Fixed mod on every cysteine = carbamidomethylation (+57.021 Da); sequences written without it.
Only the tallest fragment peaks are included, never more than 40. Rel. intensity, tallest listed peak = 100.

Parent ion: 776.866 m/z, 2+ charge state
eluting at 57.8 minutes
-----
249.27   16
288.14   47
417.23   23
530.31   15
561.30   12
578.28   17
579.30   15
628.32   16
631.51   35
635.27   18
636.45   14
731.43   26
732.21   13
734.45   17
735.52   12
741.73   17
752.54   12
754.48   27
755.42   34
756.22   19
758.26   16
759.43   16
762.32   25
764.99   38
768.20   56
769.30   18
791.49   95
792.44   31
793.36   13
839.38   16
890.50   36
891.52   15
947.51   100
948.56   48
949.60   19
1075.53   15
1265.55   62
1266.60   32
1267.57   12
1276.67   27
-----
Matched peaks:
288.14 y2
417.23 y3
530.31 y4
631.51 y5
791.49 y6
890.50 y7
947.51 y8
1075.53 y9
762.32 b7
1265.55 b11
578.28 a5
635.27 a6
768.20 precursor-H2O 2+
792.44 y6 iso1
891.52 y7 iso1
948.56 y8 iso1
1266.60 b11 iso1
Top hit: M(ox)FS(-h2o)NQGVCTLEIR (75%)

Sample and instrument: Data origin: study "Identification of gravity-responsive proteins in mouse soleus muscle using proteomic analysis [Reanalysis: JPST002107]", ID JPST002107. The sample under study is from Mus musculus. Sample conditions: strain: C57BL/6J; material: soleus muscle; treatment: hypergravity. Proteolytic enzyme: trypsin. MS instrument: LTQ Orbitrap Elite. MS2 resolution: low (0.5 m/z tolerance).